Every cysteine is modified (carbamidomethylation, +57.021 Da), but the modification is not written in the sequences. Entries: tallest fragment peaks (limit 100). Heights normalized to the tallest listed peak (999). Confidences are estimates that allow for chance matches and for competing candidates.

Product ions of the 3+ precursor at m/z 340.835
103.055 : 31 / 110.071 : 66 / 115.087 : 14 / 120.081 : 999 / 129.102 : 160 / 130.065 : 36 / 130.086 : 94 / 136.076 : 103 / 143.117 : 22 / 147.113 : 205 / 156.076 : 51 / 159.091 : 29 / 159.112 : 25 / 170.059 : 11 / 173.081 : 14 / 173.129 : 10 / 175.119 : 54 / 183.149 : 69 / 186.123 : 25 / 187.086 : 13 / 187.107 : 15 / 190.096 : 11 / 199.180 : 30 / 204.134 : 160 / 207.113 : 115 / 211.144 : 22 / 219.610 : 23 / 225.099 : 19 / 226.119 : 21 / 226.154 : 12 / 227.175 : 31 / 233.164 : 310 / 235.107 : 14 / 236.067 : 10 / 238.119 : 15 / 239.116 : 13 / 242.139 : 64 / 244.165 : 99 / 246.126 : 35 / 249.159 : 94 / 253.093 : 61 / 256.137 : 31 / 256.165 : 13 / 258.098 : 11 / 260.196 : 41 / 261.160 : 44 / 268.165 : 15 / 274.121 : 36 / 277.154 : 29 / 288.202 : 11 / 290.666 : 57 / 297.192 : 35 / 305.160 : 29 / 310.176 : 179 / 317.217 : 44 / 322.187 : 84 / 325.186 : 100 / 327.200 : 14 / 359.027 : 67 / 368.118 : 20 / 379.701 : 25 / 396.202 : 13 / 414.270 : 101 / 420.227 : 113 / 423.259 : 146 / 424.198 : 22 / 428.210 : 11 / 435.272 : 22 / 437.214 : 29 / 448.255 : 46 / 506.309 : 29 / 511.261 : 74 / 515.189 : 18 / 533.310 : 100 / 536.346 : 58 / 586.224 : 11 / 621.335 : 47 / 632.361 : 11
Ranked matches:
- FDHDALFR | 99%
Calculated mass: 1019.4825 Da
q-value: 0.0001
Stretches of unproven order: none
Assignments:
175.12 → y1
322.19 → y2
435.27 → y3
506.31 → y4
621.34 → y5
379.70 → y6^2+
437.21 → y7^2+
515.19 → b4
258.10 → b4^2+
586.22 → b5
305.16 → y2-NH3
428.21 → y7-H2O^2+
235.11 → a2
368.12 → internal DHD
110.07 → Imm-H
120.08 → Imm-F

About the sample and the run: Species: Arabidopsis thaliana. The study looks for proteins that interact with QQS in Arabidopsis anthers at flower stages 12-15. Anthers from plants overexpressing tagged QQS (35S:QQS-Flag or 35S:QQS-GFP) and from wild type were immunoprecipitated with anti-FLAG or anti-GFP and analysed by MS. Wild type serves as the background control for each tag. The protein sample was treated with trypsin for digestion. MS instrument: LTQ | fragmentation: HCD.